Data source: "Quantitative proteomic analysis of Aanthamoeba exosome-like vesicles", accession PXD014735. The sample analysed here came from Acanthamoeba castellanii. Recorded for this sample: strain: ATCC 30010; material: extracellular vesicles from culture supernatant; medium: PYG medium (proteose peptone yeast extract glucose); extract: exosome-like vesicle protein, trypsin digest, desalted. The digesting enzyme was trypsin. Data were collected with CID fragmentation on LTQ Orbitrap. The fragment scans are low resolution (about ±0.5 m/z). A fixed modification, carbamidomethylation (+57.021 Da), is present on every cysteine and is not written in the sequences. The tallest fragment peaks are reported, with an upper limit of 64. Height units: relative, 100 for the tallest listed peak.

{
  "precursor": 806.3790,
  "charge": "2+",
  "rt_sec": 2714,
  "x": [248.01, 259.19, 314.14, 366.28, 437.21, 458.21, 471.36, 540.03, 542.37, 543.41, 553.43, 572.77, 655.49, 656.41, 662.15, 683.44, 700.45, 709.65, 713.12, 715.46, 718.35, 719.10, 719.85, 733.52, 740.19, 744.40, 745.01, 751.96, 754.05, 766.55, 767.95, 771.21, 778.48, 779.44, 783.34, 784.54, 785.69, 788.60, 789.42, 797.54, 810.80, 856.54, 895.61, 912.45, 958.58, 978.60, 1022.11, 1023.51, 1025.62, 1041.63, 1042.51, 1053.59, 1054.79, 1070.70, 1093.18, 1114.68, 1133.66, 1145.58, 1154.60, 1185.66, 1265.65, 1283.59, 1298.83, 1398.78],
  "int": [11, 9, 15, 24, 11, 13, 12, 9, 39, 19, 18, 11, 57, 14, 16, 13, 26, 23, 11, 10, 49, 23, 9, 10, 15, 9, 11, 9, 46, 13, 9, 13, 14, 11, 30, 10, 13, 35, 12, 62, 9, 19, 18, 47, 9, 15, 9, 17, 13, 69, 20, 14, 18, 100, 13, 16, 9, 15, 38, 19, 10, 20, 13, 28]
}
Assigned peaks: 314.14 = y3 | 458.21 = b4 | 542.37 = y5 | 553.43 = b5-H2O | 655.49 = y6 | 656.41 = y6 isotope | 683.44 = b6-NH3 | 700.45 = b6 | 718.35 = b12(2+) | 754.05 = b13(2+) | 797.54 = p-H2O(2+) | 912.45 = y8 | 1041.63 = y9 | 1042.51 = y9 isotope | 1053.59 = b9-NH3 | 1070.70 = b9 | 1154.60 = y10 | 1185.66 = b10 | 1283.59 = y11 | 1298.83 = b11 | 1398.78 = y12
Leading candidate: NVDEIEEQIDLHAS
Chance of being right: 0.99
Chemical formula: C67H106N18O28
Calculated monoisotopic mass: 1610.7424 Da
Precursor error: +0.7 ppm
Intensity explained: 54%
Source protein: Uncharacterized protein (ACA1_203630, L8GSY8)
Taxon: Acanthamoeba castellanii
Precursor neutral mass: 1610.743 Da